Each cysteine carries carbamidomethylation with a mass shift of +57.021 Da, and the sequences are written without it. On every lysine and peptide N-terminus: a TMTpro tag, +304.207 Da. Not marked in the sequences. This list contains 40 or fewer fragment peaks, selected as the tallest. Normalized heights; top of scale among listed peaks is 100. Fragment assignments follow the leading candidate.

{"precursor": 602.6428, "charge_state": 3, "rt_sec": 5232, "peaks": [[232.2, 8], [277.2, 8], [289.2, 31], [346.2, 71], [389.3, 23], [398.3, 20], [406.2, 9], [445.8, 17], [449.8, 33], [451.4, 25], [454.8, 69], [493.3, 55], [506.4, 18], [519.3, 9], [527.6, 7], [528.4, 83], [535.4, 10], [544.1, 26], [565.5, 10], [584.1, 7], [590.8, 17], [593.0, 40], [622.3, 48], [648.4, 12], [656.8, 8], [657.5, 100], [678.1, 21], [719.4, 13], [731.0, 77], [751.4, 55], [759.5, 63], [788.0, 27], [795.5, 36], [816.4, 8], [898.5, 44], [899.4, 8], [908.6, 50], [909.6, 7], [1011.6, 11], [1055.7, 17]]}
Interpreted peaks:
  232.2 y2 +GR
  289.2 y3 +G
  346.2 y4 +G
  493.3 y5 +F
  622.3 y6 +E
  751.4 y7 +E
  898.5 y8 +F
  449.8 y8²⁺
  1011.6 y9 +I
  506.4 y9²⁺
  565.5 b2 +LM(+15.99)
  795.5 b4 +TE
  398.3 b4²⁺
  908.6 b5 +I
  1055.7 b6 +F
  528.4 b6²⁺
  593.0 b7²⁺ +E
  657.5 b8²⁺ +E
  731.0 b9²⁺ +F
  759.5 b10²⁺ +G
  788.0 b11²⁺ +G
  816.4 b12²⁺ +G
  519.3 b6-H2O²⁺
  584.1 b7-H2O²⁺
  648.4 b3-H2O or b8-H2O²⁺
  899.4 y8 M+1
  909.6 b5 M+1
Possible peptides:
1. LM(+15.99)TEIFEEFGGGR (very high, 99%)
Mods: oxidation on M2 | Molecular formula: C74[13C]7H125N17[15N]2O25S | Cleavages seen: 10 of 12 | From protein: Aspartate--tRNA ligase (aspS, A0A5P2AUF4) | Protein positions: 256-268 | Organism: Streptomyces venezuelae | Residues the ladder does not order: L1-M2, T3-E4

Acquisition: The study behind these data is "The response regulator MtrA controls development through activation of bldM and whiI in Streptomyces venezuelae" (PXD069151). The sample analysed here came from Streptomyces venezuelae. Conditions of this sample: strain: NRRL B-65442; material: mycelium from agar colonies; time: 5 days; mixed channels: wild type and mtrA deletion, each on MYM agar and R2YE agar; genome: NZ_CP018074.1. Proteins were subjected to digestion with trypsin. Spectra were acquired by CID fragmentation; the instrument was Orbitrap Eclipse. The fragment scans are low resolution (about ±0.5 m/z).